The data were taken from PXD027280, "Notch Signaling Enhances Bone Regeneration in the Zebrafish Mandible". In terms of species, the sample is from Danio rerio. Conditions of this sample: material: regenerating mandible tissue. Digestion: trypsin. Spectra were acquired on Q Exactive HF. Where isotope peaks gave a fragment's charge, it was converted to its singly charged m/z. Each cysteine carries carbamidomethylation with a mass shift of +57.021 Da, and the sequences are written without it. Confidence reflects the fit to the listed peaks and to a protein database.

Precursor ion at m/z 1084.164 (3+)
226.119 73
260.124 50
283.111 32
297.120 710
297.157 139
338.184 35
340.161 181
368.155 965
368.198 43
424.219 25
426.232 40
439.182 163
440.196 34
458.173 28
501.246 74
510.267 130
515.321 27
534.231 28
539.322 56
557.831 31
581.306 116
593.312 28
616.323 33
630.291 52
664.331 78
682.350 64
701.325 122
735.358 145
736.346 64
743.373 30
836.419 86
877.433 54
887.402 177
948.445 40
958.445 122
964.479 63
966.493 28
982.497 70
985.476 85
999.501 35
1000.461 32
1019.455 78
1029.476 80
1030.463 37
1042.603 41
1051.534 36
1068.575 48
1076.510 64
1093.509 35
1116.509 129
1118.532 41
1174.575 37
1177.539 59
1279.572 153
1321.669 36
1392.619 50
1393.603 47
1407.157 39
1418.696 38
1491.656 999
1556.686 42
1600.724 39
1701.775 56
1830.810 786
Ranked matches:
- [Gln->pyro-Glu]-QGQAAPQAAAAATATQPGGQPDYSAAWAEYYR 99%
Mods: cyclisation to pyroglutamate on the N-terminus
Chemical formula: C143H204N40O48
Intensity explained: 68%
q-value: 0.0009
Protein match: Far upstream element-binding protein 1 isoform X2 (fubp1, A0AB32TYL8)
Residues: 612-643
Taxon: Danio rerio
Precursor neutral mass: 3249.470 Da
Residues whose order the peaks leave open: Q1-Q3, A5-A11, A12-A14, T15-Q16, P17-Q20, P21-D22, Y31-R32
Annotation: [(226.119, "internal PQ"), (297.120, "b3+"), (297.157, "internal APQ"), (338.184, "y2+"), (340.161, "a4+"), (368.155, "b4+"), (501.246, "y3+"), (510.267, "internal PQAAAA"), (630.291, "y4+"), (701.325, "y5+"), (887.402, "y6+"), (948.445, "b11+"), (958.445, "y7+"), (1029.476, "y8+"), (1030.463, "y18++"), (1116.509, "y9+"), (1279.572, "y10+"), (1491.656, "y12+"), (1830.810, "y16+")]